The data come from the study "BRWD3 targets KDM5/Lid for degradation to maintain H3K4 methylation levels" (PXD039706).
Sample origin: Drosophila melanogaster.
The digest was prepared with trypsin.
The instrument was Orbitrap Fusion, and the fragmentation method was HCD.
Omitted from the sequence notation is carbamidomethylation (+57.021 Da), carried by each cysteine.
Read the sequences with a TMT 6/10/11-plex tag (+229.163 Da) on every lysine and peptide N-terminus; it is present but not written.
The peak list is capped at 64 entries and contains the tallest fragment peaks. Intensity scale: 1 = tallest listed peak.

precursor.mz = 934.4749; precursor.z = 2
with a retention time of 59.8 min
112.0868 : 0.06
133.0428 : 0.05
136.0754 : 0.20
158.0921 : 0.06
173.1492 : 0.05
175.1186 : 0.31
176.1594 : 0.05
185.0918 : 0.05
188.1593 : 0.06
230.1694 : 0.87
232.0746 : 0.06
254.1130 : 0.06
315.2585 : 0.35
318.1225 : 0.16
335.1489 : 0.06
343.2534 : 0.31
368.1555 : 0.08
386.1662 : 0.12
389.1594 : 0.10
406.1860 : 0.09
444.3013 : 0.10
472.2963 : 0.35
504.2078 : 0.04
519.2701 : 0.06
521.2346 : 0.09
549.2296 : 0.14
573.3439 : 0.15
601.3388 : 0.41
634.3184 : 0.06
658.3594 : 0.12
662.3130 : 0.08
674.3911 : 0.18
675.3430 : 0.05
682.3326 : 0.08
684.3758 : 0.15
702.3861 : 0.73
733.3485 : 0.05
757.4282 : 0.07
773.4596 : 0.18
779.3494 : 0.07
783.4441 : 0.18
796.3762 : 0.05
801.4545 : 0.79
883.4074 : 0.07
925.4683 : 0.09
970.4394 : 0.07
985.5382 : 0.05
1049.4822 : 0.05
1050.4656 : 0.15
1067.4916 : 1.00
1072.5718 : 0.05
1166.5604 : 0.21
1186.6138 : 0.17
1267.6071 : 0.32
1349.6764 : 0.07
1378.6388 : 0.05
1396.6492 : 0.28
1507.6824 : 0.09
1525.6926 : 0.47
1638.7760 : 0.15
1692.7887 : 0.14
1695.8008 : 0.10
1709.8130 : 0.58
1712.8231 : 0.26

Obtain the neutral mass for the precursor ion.
1866.935 Da, the result of (m/z minus 1.00728) times 2.

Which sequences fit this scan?
* IEETVPSSNYLACR - 99%

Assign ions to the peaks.
- y1, 175.1186
- y2, 335.1489
- y3, 406.1860
- y4, 519.2701
- y5, 682.3326
- y6, 796.3762
- y7, 883.4074
- y8, 970.4394
- y9, 1067.4916
- y10, 1166.5604
- y11, 1267.6071
- y12, 1396.6492
- y13, 1525.6926
- b1, 343.2534
- b2, 472.2963
- b3, 601.3388
- b4, 702.3861
- b5, 801.4545
- b7, 985.5382
- b8, 1072.5718
- b9, 1186.6138
- b10, 1349.6764
- y1-NH3, 158.0921
- y2-NH3, 318.1225
- y3-NH3, 389.1594
- y6-NH3, 779.3494
- y9-H2O, 1049.4822
- y9-NH3, 1050.4656
- y12-H2O, 1378.6388
- y13-H2O, 1507.6824
- b4-H2O, 684.3758
- b5-H2O, 783.4441
- a1, 315.2585
- a2, 444.3013
- a3, 573.3439
- a4, 674.3911
- a5, 773.4596
- prec-H2O 2+, 925.4683
- int PS, 185.0918
- int AC, 232.0746
- int PSSN, 386.1662
- int PSSNY, 549.2296
- int PSSNYL, 662.3130
- immonium R-NH3, 112.0868
- immonium C(cam), 133.0428
- immonium Y, 136.0754
- intact tag, 230.1694

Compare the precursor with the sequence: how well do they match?
A theoretical m/z of 934.4747 puts the error at +0.2 ppm.

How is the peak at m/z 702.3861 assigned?
mz=702.3861; ion=b4; description=the first 4 residues (IEET), charge 1+